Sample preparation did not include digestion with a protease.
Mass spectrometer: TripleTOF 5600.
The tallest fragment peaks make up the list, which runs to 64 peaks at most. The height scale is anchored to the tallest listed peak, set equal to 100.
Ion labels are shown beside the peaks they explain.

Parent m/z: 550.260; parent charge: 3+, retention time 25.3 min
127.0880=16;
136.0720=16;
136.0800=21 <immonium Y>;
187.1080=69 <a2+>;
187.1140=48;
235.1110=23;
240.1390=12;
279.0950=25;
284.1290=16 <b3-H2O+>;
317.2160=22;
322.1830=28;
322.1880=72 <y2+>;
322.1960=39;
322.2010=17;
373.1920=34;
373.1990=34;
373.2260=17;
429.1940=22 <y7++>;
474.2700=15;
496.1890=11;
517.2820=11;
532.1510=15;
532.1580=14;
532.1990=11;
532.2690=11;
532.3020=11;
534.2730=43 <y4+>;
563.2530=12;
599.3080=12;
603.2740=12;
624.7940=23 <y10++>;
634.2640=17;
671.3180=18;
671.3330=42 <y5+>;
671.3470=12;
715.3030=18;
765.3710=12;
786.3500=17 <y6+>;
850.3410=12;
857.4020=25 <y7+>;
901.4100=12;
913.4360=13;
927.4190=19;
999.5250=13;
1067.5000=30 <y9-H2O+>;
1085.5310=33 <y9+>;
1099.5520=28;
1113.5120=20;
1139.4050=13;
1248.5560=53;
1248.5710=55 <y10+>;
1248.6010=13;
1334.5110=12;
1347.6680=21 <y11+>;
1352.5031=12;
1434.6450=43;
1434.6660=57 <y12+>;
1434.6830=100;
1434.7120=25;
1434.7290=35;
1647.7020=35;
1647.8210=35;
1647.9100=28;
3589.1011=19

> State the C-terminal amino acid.
It is arginine (R).

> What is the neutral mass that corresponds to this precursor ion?
First m/z − 1.00728, then × 3: 1647.758 Da.

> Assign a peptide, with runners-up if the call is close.
DVSVYDIADHPDFR
Certainty: 99%